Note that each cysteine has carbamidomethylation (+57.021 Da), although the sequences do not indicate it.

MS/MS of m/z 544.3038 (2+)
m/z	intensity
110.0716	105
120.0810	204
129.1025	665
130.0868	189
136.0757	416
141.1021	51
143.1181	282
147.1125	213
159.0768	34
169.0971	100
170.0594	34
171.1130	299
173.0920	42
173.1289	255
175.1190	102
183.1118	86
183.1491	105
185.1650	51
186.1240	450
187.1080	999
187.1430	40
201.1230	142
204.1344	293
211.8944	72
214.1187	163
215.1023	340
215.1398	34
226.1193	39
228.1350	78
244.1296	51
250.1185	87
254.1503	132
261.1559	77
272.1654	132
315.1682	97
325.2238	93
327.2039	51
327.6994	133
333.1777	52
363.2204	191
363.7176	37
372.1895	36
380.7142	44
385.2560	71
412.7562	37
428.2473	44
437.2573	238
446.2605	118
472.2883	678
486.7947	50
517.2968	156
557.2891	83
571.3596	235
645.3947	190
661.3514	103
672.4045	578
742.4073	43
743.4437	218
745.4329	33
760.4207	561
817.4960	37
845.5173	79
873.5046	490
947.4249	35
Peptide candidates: {"DVIDKALEGK": 0.99}
Formula: C47H82N12O17 | Precursor mass error: +0.9 ppm | Matched intensity: 47% | Backbone bonds with an ion: 9 of 9 | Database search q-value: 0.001 | Species: Clostridioides difficile | Neutral mass: 1086.593 Da | Residues the ladder does not order: none
Labelled peaks:
129.1025 y1-18
130.0868 y1-17
147.1125 y1
186.1240 y2-18
187.1080 a2
204.1344 y2
215.1023 b2
315.1682 y3-18
333.1777 y3
380.7142 y7^2
428.2473 y4-18
437.2573 y8^2
446.2605 y4
486.7947 y9^2
517.2968 y5
645.3947 y6
742.4073 y7-18
760.4207 y7
873.5046 y8

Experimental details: The sample material stems from Clostridioides difficile 630. Experimental condition: strain: 630; material: spores; extract: total spore proteins, urea 8 M. The digestion used trypsin. Note that the data were acquired on Q Exactive HF with HCD fragmentation.